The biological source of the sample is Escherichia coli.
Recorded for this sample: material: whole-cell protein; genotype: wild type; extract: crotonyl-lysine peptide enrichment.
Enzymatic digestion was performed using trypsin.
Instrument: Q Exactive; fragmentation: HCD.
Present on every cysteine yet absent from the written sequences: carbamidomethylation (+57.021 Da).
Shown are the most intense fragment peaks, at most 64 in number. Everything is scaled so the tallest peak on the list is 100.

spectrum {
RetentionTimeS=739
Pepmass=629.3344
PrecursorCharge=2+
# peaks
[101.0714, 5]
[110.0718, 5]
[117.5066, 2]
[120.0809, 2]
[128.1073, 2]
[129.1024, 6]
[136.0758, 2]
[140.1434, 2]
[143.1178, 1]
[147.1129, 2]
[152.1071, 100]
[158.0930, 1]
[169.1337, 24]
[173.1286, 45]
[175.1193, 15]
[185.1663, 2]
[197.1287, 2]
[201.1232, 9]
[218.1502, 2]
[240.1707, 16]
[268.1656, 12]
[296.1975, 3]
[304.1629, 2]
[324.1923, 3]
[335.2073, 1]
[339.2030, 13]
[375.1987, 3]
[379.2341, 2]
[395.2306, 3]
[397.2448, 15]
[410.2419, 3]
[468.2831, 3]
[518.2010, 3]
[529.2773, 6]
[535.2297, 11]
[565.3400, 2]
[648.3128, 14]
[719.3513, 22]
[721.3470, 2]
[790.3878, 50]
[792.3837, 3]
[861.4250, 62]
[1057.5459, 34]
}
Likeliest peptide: TVK(+68.03)AAAICAER [confident]
Modified residues: crotonylation on K3 | Formula: C53H92N16O17S | Monoisotopic mass: 1256.6547 Da | Protein: Phosphate acetyltransferase (pta, P0A9M8) | Location: 417-427 | Taxon: Escherichia coli
Peak assignments:
| m/z | ion |
|---|---|
| 158.0930 | y1-17 |
| 173.1286 | a2 |
| 175.1193 | y1 |
| 201.1232 | b2 |
| 240.1707 | internal K(+68.03)A-28 |
| 268.1656 | internal K(+68.03)A |
| 296.1975 | internal VK(+68.03) |
| 304.1629 | y2 |
| 339.2030 | internal K(+68.03)AA |
| 375.1987 | y3 |
| 379.2341 | b3-18 |
| 397.2448 | b3 |
| 410.2419 | internal K(+68.03)AAA |
| 468.2831 | b4 |
| 518.2010 | y4-17 |
| 529.2773 | y9^2 |
| 535.2297 | y4 |
| 648.3128 | y5 |
| 719.3513 | y6 |
| 790.3878 | y7 |
| 861.4250 | y8 |
| 1057.5459 | y9 |